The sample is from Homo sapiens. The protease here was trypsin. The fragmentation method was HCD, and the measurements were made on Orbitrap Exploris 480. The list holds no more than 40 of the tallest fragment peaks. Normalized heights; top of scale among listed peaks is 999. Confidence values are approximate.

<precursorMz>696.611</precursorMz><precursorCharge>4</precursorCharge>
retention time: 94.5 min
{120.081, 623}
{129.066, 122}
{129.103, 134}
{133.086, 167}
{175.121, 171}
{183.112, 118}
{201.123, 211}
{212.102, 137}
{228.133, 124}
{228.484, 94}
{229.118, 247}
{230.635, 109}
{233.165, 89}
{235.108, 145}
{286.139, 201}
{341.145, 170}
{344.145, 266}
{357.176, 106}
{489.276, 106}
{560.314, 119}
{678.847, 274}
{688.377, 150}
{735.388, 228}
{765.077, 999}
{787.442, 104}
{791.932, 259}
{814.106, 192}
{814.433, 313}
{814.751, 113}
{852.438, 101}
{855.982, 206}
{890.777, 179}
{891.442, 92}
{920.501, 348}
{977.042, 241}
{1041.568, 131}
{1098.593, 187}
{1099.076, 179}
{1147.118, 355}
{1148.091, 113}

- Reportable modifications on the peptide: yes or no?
  No, there is none to report.

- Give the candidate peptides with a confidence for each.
    IDDFPNELEKLISQIQPEVDRER (almost certain, 99%)

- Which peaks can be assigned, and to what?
  175.121 = y1 +R, 230.635 = y3++ +RE, 678.847 = y11++, 735.388 = y12++ +I, 791.932 = y13++ +L, 855.982 = y14++ +K, 920.501 = y15++ +E, 977.042 = y16++ +L, 1041.568 = y17++ +E, 1098.593 = y18++ +N, 1147.118 = y19++ +P, 765.077 = y19+++, 814.106 = y20+++ +F, 852.438 = y21+++ +D, 890.777 = y22+++ +D, 229.118 = b2 +ID, 344.145 = b3 +D, 201.123 = a2, 212.102 = int. PN, 341.145 = int. PNE, 357.176 = int. NEL, 120.081 = Imm-F, 814.433 = y20+++ iso1

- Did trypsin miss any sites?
  Missed after K10 and R21; count 2.